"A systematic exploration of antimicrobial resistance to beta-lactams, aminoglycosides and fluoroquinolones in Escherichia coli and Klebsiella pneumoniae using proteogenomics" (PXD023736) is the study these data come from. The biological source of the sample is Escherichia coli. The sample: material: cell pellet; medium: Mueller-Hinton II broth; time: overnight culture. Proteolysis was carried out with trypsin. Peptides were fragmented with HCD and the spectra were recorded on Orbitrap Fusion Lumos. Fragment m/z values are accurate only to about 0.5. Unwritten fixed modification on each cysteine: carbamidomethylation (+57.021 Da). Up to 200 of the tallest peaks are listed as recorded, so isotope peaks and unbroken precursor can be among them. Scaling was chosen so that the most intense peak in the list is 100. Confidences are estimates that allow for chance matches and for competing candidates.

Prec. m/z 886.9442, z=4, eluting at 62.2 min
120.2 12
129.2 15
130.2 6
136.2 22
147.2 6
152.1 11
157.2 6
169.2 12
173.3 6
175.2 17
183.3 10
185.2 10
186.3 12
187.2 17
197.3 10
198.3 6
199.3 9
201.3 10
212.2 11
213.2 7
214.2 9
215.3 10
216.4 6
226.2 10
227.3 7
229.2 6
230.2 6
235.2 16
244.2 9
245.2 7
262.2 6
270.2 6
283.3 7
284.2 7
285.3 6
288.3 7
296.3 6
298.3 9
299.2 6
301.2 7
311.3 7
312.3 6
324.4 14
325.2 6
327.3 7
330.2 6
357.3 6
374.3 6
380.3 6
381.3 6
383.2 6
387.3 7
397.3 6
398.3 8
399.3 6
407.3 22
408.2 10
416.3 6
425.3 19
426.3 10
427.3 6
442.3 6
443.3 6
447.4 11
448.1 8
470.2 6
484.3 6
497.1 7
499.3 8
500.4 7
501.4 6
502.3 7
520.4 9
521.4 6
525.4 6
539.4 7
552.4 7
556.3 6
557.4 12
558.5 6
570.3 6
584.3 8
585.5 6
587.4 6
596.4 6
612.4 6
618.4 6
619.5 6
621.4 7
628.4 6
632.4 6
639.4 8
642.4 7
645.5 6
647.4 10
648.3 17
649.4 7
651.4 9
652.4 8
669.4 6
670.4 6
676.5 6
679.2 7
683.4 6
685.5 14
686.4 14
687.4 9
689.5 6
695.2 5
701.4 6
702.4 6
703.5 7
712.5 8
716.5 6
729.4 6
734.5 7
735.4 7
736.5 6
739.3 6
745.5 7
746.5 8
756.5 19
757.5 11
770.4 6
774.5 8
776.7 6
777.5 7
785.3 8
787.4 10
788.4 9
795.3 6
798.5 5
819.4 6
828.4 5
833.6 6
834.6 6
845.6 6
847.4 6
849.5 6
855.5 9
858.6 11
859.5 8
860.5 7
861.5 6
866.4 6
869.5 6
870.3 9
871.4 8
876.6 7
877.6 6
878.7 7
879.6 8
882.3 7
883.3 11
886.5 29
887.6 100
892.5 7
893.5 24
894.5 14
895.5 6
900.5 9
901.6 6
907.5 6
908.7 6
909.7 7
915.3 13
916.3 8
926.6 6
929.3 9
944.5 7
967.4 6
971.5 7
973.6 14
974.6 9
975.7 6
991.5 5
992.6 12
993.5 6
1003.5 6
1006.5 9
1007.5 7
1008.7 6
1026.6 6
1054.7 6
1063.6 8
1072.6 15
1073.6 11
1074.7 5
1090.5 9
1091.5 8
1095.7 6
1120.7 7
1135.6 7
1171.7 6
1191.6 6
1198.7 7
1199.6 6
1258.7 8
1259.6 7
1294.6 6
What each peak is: 175.2 (y1 +R); 288.3 (y2 +I); 387.3 (y3 +V); 500.4 (y4 +L); 557.4 (y5 +G); 685.5 (y6 +Q); 756.5 (y7 +A); 893.5 (y8 +H); 992.6 (y9 +V); 1120.7 (y10 +Q); 870.3 (y16^2); 1063.6 (y20^2); 1198.7 (y23^2 +GNV); 425.3 (b4); 639.4 (b6 +LT); 157.2 (y1-18); 539.4 (y5-18); 621.4 (b6-18); 296.3 (a3); 136.2 (Imm-Y); 558.5 (y5+i); 757.5 (y7+i); 894.5 (y8+i); 993.5 (y9+i)
Potential peptides:
* [-17.0265]-QIVTLTYPHIGNVGTNDADEESSQVHAQGLVIR | almost certain
Mods: cyclisation to pyroglutamate on the N-terminus | Calculated monoisotopic mass: 3543.7594 Da | Backbone bonds with an ion: 15 of 32 | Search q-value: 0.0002 | Protein match: Carbamoyl phosphate synthase small chain (carA, P0A6F2) | Location: 51-83 | Protein's organism: Escherichia coli | Order not fixed by the main ion series: Q1-T4, L5-T6, Y7-I10, G11-V13, G14-D17, A18-S23